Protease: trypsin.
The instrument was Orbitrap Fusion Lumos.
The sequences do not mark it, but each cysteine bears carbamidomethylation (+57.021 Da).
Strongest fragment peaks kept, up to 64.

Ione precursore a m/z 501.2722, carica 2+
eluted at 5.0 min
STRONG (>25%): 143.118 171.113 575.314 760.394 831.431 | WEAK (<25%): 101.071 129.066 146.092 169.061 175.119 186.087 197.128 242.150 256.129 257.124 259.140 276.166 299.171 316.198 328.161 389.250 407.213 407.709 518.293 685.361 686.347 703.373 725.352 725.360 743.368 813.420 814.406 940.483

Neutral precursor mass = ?
1000.530 Da, where the mass equals 2 times (m/z − 1.00728).

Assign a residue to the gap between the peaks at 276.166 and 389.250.
A residue mass of 113.084, that of leucine or isoleucine (L/I), matches the observed gap of 113.084.

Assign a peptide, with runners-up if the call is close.
AVAGQGELTR (0.99)

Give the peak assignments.
101.071 → Q immonium
129.066 → AG internal
143.118 → a2
171.113 → b2
175.119 → y1
186.087 → GQ internal
242.150 → b3
257.124 → AGQ internal
259.140 → y2-17
276.166 → y2
299.171 → b4
389.250 → y3
407.213 → y8-18^2
407.709 → y8-17^2
518.293 → y4
575.314 → y5
685.361 → y6-18
686.347 → y6-17
703.373 → y6
743.368 → y7-17
760.394 → y7
813.420 → y8-18
814.406 → y8-17
831.431 → y8

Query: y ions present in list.
y1, y2, y3, y4, y5, y6, y7 and y8.

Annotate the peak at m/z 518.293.
The peak at m/z 518.293 is assigned to y4, which represents the last 4 residues (ELTR), charge 1+.